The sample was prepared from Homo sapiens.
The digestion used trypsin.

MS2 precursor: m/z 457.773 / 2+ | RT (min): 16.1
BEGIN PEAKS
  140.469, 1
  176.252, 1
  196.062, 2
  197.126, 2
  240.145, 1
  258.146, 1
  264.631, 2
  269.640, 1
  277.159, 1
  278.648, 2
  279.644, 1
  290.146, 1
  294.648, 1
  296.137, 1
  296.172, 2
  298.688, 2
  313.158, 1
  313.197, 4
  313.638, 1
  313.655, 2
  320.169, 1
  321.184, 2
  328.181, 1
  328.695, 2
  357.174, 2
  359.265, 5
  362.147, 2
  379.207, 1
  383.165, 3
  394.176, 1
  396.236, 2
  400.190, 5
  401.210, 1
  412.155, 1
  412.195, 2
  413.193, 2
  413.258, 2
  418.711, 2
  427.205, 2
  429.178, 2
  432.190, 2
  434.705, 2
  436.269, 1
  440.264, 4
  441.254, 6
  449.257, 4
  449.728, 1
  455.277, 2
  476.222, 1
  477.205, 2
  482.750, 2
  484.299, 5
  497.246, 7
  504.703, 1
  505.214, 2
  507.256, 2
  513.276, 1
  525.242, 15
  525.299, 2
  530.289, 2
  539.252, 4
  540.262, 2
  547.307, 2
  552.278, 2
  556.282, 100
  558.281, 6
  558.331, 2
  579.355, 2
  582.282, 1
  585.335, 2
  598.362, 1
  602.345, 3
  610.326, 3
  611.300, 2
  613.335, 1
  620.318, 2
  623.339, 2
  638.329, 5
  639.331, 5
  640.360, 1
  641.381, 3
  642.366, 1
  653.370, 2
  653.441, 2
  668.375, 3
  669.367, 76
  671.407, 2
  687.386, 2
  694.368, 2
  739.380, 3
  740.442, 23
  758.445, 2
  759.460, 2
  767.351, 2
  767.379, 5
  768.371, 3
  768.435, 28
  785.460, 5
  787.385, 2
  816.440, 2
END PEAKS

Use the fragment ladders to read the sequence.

The precursor at m/z 457.773, charge 2+, has a neutral mass of 913.531 Da.

Start at 19.018 (water plus a proton) and follow the y series from the C-terminus:
y? 359.265: +340.247 = a gap, left open
y? 602.345: +243.080 = a gap that may be D + Q, or E + N (this step gives no order)
y? 758.445: +156.100 = R
Intact peptide (MH+) less the final y ion: 156.09 = V with the terminal +57.02

b-ion series, N-terminus onward, starting at 1.007 (a proton):
b2 313.197: +312.190 = perhaps R + R
b3 441.254: +128.057 = Q
b4 556.282: +115.028 = D
b5 669.367: +113.085 = L/I
b6 768.435: +99.068 = V
From the final b ion to the full peptide (MH+, water subtracted): 128.09 = K

The matched peptide is [Carbamidomethyl]-VRQDLVK, calculated mass 913.535 Da. The steps do not tell L from I, so the letters chosen there are not shown by the ladders.

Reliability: 0.85
Assigned peaks: 269.64 b4-18(2+) | 278.65 b4(2+) | 296.17 b2-17 | 313.20 b2 | 357.17 internal QDL | 359.27 y3 | 400.19 internal RQD | 413.26 a3 | 441.25 b3 | 449.26 parent-17(2+) | 513.28 internal RQDL | 539.25 b4-17 | 556.28 b4 | 602.35 y5 | 669.37 b5 | 740.44 y6-18 | 758.45 y6 | 768.44 b6